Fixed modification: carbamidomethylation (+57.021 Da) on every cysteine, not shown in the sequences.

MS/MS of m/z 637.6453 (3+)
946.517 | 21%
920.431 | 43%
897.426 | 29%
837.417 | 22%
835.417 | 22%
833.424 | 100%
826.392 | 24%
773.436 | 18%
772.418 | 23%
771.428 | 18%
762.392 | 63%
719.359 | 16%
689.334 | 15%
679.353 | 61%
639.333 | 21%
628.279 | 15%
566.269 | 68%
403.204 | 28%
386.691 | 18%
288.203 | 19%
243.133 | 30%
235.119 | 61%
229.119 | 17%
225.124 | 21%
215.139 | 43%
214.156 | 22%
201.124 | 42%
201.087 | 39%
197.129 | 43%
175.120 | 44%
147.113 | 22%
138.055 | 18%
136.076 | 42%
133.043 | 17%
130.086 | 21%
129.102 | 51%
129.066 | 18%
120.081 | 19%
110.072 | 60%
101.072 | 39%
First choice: QLKDCQQLAM(+15.99)LYNNR
ID confidence: probable, 90%
Other candidates: none close
Theoretical neutral mass: 1909.9139 Da; Error: +0.1 ppm; Protein: Dynein axonemal heavy chain 1 (DNAH1, Q9P2D7); Taxon: Homo sapiens; Precursor neutral mass: 1909.914 Da
Ions assigned: a1 = 101.072; immonium C(cam) = 133.043; immonium Y = 136.076; y1 = 175.120; a2 = 214.156; b2-NH3 = 225.124; y3 = 403.204; y4 = 566.269; b5-NH3 = 628.279; y5 = 679.353; y6-CH4SO = 762.392; y6 = 826.392; y7-CH4SO = 833.424; y7 = 897.426; y8-CH4SO = 946.517

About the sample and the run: Source species: Homo sapiens. Recorded for this sample: material: ejaculated spermatozoa. Proteins were digested with trypsin. Which fragmentation method? HCD.